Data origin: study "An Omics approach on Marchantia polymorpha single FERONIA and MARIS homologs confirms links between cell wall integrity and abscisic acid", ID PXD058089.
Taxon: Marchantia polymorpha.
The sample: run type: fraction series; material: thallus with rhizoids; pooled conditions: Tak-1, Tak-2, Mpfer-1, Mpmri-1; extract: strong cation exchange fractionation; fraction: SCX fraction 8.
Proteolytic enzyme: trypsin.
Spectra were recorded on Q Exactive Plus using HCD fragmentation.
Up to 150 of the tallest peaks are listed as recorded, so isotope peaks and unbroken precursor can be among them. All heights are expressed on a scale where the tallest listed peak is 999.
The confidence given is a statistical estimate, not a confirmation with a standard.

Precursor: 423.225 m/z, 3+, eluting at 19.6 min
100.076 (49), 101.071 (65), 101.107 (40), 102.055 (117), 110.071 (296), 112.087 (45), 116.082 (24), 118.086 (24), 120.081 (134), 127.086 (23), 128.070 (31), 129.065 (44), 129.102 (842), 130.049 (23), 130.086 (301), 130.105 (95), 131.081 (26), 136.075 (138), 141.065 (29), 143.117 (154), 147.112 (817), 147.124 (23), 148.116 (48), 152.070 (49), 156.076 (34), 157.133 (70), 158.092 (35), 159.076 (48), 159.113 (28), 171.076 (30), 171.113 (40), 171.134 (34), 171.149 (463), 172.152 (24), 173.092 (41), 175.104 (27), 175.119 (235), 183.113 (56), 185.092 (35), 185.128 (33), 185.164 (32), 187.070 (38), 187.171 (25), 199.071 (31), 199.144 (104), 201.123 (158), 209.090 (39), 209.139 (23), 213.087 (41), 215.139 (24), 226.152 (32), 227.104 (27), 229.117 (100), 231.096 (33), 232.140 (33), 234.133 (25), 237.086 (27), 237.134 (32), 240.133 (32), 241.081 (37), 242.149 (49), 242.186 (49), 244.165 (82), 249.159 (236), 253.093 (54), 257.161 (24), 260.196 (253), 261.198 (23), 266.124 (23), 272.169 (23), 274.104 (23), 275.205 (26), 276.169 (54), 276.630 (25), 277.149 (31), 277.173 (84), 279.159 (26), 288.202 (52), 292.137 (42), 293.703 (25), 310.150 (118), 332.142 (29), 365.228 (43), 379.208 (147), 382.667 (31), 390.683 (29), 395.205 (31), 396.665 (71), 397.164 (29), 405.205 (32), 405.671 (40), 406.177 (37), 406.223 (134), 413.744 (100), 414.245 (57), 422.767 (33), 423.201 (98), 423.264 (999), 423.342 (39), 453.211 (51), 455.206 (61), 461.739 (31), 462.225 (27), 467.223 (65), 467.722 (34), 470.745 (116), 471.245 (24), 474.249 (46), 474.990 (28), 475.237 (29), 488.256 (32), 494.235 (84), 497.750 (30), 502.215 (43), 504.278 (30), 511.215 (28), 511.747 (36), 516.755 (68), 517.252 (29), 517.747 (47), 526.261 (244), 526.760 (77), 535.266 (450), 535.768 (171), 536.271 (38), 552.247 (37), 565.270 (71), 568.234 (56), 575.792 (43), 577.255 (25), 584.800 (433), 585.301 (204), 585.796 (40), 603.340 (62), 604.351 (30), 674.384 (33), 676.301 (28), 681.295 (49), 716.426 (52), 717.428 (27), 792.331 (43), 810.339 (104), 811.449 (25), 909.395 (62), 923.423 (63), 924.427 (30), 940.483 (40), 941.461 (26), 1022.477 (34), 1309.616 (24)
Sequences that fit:
1. VVEEHREELK 0.99
Molecular formula: C54H90N16O19; Share of listed intensity explained: 45%; Bonds covered: 7 of 9; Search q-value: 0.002; Protein's organism: Marchantia polymorpha; Specificity: one end was not made by the enzyme; Stretches of unproven order: R6-E8
Identified fragments: 101.107 is immonium K | 102.055 is immonium E | 110.071 is immonium H | 112.087 is immonium R-17 | 129.102 is y1-18 | 130.086 is y1-17 | 130.105 is y1-18+i | 147.112 is y1 | 148.116 is y1+i | 171.149 is a2 | 172.152 is a2+i | 199.144 is b2 | 242.186 is y2-18 | 260.196 is y2 | 261.198 is y2+i | 406.223 is y6^2 | 461.739 is y7-18^2 | 470.745 is y7^2 | 471.245 is y7^2+i | 526.261 is y8-18^2 | 526.760 is y8-18^2+i | 535.266 is y8^2 | 535.768 is y8^2+i | 536.271 is y8^2+2i | 552.247 is int. EEHR | 575.792 is y9-18^2 | 584.800 is y9^2 | 585.301 is y9^2+i | 674.384 is y5 | 940.483 is y7